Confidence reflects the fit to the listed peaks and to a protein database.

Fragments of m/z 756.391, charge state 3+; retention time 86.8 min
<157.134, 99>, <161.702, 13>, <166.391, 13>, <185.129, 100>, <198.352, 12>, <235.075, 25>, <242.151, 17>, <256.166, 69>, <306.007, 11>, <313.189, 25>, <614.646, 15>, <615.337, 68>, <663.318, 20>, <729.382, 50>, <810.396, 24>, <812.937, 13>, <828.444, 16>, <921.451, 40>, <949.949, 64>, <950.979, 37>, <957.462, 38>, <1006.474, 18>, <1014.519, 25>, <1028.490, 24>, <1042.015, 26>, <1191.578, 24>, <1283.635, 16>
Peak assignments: 615.337: y5 | 729.382: y6 +N | 828.444: y7 +V | 1014.519: y8 +W | 921.451: y15++ | 949.949: y16++ +G | 1042.015: y18++ +AI | 185.129: b2 +AL | 256.166: b3 +A | 157.134: a2 | 242.151: int. AIG
Call: ALAIGPQESKEEWVNPELEK
Confidence: highly likely
Modifications: none
Formula: C101H159N25O34
Monoisotopic mass: 2266.1481 Da
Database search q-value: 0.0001
Protein match: Rab11 family-interacting protein 5 (Rab11fip5, Q6ZQ33)
Protein's organism: Mus musculus
Neutral mass: 2266.151 Da
Order not shown by the fragments: A1-L2, P6-E12, P16-K20

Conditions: The biological source of the sample is Mus musculus. Digestion was done with trypsin. Spectra were acquired by HCD fragmentation; the instrument was Orbitrap Exploris 480.